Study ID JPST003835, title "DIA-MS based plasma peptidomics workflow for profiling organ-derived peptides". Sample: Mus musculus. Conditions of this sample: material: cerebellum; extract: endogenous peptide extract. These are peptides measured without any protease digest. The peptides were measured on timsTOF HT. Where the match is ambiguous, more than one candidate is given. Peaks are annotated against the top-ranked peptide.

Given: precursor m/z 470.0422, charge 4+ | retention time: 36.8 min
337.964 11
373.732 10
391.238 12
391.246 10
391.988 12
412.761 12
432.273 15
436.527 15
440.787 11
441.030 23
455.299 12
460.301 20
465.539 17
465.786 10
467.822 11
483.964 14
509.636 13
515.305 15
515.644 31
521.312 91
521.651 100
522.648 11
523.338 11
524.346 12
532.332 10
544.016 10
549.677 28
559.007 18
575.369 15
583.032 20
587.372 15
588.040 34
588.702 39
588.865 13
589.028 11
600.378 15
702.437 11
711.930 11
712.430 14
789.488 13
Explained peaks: 600.378 is y5; 588.702 is y15³⁺; 460.301 is b8²⁺; 524.346 is b9²⁺ +K; 588.865 is b10²⁺ +E; 521.312 is b13³⁺ +TQR; 559.007 is b14³⁺ +L; 455.299 is y4-NH3; 789.488 is b7-NH3; 465.539 is precursor-H2O⁴⁺; 465.786 is precursor-NH3⁴⁺; 521.651 is b13³⁺+i
Likeliest peptide: [Acetyl]-AGLPRRIIKETQRLLA
Estimated confidence: fairly high
Could also be: none in contention
Modifications: acetylation on the N-terminus | Calculated monoisotopic mass: 1876.1370 Da | Error: +1.4 ppm | Matched intensity: 46% | Organism: Mus musculus | Observed mass: 1876.140 Da | Stretches of unproven order: G2-I8, Q12-R13, L15-A16